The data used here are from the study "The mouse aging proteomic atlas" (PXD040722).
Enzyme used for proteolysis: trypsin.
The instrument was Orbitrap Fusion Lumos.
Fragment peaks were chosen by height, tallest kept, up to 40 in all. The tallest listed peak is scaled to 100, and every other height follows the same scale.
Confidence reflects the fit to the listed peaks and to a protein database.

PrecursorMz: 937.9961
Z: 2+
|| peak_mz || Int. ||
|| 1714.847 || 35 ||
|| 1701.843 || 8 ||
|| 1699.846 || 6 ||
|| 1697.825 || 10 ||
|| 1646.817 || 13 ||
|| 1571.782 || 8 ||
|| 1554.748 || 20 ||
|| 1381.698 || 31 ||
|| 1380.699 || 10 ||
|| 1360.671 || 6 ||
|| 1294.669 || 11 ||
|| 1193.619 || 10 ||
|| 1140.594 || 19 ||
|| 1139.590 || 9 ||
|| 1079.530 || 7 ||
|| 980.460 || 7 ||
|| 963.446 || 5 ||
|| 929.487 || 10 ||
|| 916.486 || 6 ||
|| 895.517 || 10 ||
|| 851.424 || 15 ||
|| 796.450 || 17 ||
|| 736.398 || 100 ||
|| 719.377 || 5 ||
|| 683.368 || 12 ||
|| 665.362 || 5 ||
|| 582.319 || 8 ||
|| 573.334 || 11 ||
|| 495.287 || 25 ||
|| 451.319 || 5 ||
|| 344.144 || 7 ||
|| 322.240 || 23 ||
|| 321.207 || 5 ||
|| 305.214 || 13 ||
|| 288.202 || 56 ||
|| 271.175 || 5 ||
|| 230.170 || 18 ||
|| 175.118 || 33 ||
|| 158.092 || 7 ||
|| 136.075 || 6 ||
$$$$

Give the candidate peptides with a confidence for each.
[+304.2071]-W[+3.9949]STLVEDYGVELR [0.90]

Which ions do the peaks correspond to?
m/z 736.398: y6
m/z 288.202: y2
m/z 175.118: y1
m/z 495.287: b1
m/z 796.450: b4
m/z 851.424: y7
m/z 305.214: whole tag
m/z 683.368: b3
m/z 573.334: y5
m/z 1380.699: y12
m/z 895.517: b5
m/z 1139.590: b7
m/z 582.319: b2
m/z 344.144: internal-VED
m/z 158.092: y1-NH3
m/z 980.460: y8
m/z 1079.530: y9
m/z 136.075: Imm-Y
m/z 271.175: y2-NH3
m/z 719.377: y6-NH3
m/z 665.362: b3-H2O
m/z 963.446: y8-NH3